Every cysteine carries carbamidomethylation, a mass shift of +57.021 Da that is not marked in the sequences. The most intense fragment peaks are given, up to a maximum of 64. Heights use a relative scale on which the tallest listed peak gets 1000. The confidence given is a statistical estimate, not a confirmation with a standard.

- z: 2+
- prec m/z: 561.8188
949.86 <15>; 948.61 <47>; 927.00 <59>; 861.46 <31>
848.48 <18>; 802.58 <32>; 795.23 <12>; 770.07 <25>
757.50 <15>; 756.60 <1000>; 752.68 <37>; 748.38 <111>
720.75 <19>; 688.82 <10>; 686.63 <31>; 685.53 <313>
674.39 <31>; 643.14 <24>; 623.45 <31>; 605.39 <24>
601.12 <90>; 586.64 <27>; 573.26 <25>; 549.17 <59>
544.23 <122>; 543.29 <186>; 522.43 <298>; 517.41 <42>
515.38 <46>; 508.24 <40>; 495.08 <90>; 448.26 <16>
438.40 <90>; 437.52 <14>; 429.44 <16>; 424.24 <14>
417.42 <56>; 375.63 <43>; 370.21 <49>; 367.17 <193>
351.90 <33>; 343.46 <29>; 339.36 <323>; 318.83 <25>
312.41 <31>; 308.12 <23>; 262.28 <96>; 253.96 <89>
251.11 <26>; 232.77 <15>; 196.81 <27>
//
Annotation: 262.28 -> y2 +SR; 522.43 -> y4 +FL; 685.53 -> y5 +Y; 343.46 -> y5²⁺; 756.60 -> y6 +A; 367.17 -> b4; 438.40 -> b5 +A; 748.38 -> b7 +YF; 861.46 -> b8 +L; 948.61 -> b9 +S; 339.36 -> a4; 686.63 -> y5 13C; 757.50 -> y6 13C
Assignment: [+26.0157]-LGGIAYFLSR
Confidence: high, 90%
Explained intensity: 63%
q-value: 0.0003
Protein match: ATP-dependent DNA/RNA helicase DHX36 (DHX36, Q9H2U1)
Position in protein: 648-657
Organism: Homo sapiens
Order taken from the database: L1-I4

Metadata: This sample is of Homo sapiens origin. Conditions of this sample: strain: MCF-7; material: cells; extract: immunoprecipitate, in-gel trypsin digest. Protein digestion was performed with trypsin. Fragment masses are of low resolution, good to about 0.5 m/z.